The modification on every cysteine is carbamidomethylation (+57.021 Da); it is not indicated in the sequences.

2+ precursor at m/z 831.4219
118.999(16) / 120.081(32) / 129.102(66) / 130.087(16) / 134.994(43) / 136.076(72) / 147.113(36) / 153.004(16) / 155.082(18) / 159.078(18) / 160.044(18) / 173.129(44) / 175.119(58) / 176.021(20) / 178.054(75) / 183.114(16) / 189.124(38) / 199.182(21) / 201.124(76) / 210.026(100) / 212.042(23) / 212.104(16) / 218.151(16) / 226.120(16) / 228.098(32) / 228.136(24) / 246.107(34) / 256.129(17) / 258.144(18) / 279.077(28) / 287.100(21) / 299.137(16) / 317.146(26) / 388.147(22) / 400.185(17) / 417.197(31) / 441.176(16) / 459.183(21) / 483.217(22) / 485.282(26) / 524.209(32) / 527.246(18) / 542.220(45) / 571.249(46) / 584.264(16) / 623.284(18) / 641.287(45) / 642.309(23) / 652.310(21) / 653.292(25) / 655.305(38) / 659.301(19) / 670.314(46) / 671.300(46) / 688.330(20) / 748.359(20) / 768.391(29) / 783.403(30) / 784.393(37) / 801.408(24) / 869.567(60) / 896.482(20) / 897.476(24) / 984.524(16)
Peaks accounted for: 189.12 = y2 +VA, 748.36 = y9, 246.11 = b3 +SSA, 317.15 = b4 +A, 688.33 = b8, 801.41 = b9 +I, 228.10 = b3-H2O, 299.14 = b4-H2O, 571.25 = b7-H2O, 670.31 = b8-H2O, 671.30 = b8-NH3, 783.40 = b9-H2O, 784.39 = b9-NH3, 896.48 = b10-H2O, 897.48 = b10-NH3, 228.14 = int IGG, 287.10 = int GGGD
Suggested sequence: SSAAGNTVIIGGGDTATVA - 0.90
Mods: none | Elemental formula: C68H116N20O28 | Monoisotopic mass: 1660.8268 Da | Precursor mass error: +1.5 ppm | Share of listed intensity explained: 26% | Bond coverage: 6 of 18 | From protein: Phosphoglycerate kinase (PGK1, P00560) | Species: Saccharomyces cerevisiae | Neutral mass: 1660.829 Da | Peptide ends: one end was not made by the enzyme

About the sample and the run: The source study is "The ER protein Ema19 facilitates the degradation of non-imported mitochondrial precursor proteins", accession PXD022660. Species in the dataset: Chlamydomonas reinhardtii and Saccharomyces cerevisiae. Experimental condition: material: cell lysate; medium: full medium with 2% glucose; extract: GFP-Trap co-immunoprecipitation, on-bead tryptic digest. The digest was prepared with trypsin. Instrument = Q Exactive HF. Peaks come from MaxQuant's processed lists, in which most multiply charged fragments are given as 1+.